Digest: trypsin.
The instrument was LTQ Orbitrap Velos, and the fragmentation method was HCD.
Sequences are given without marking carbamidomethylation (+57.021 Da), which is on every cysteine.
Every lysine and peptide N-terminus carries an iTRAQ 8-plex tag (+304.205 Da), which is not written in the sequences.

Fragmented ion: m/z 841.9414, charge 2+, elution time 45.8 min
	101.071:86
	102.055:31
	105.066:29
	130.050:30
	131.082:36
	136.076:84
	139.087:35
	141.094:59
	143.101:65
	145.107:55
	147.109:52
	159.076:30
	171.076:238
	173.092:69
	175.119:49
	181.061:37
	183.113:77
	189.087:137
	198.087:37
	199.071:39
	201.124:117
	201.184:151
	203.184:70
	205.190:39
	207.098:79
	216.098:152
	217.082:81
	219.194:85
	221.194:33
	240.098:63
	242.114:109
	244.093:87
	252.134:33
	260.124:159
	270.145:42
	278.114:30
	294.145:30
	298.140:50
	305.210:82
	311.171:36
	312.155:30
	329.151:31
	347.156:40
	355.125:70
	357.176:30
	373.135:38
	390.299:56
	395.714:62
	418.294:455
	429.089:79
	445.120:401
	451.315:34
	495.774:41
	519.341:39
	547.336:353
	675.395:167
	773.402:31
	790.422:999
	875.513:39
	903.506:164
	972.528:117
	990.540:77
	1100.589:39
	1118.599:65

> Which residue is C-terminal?
S, that is, serine.

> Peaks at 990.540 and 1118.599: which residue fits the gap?
That is a gap of 128.059, so it matches glutamine (Q) (residue mass 128.059).

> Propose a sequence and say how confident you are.
LEQDISQVTSATS
Est. probability: 0.99

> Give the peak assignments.
- y2, 207.098
- b1, 418.294
- b2, 547.336
- b3, 675.395
- b4, 790.422
- b5, 903.506
- b6, 990.540
- b7, 1118.599
- y2-H2O, 189.087
- y3-H2O, 260.124
- y4-H2O, 347.156
- b4-NH3, 773.402
- b6-H2O, 972.528
- b7-H2O, 1100.589
- a1, 390.299
- a2, 519.341
- a5, 875.513
- internal SA-CO, 131.082
- internal SA, 159.076
- internal AT, 173.092
- internal IS-H2O, 183.113
- internal SQ-H2O, 198.087
- internal IS, 201.124
- internal SQ, 216.098
- internal QD, 244.093
- internal EQD-H2O, 355.125
- internal QDI, 357.176
- internal EQD, 373.135
- immonium Q, 101.071
- immonium E, 102.055
- intact tag, 305.210

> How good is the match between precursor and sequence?
Error in ppm: +0.3 (calculated m/z 841.9411).

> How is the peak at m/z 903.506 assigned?
m/z 903.506: b5, the first 5 residues (LEQDI), charge 1+.

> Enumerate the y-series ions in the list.
y2.

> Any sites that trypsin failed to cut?
Missed cleavages: none.